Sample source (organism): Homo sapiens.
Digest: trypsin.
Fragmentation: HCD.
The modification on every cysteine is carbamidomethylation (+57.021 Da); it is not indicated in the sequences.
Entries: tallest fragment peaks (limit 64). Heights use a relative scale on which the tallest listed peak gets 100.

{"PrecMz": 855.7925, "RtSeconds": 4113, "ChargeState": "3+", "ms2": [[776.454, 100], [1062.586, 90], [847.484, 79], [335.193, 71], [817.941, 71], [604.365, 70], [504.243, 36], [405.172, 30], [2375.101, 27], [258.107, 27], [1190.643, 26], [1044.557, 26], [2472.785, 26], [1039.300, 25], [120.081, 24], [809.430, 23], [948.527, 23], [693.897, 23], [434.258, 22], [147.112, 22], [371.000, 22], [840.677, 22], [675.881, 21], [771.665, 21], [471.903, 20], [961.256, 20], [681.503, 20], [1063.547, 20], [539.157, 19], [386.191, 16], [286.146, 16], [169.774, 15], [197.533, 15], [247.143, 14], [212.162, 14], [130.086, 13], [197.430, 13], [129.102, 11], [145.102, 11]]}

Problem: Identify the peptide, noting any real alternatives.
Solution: AGEFVVALGSPFSLQNTATAGIVSTK [99%]

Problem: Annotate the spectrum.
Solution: y1 (147.112), y3 (335.193), y4 (434.258), y6 (604.365), y8 (776.454), y9 (847.484), y10 (948.527), y11 (1062.586), y12 (1190.643), y16(2+) (817.941), b3 (258.107), b4 (405.172), b5 (504.243), y1-H2O (129.102), y1-NH3 (130.086), y11-H2O (1044.557), y16-NH3(2+) (809.430), internal-FV (247.143), immonium F (120.081)

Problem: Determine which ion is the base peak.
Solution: Ion y8 is the peak at m/z 776.454: the last 8 residues (TAGIVSTK), charge 1+.

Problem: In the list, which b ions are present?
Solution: b3, b4 and b5.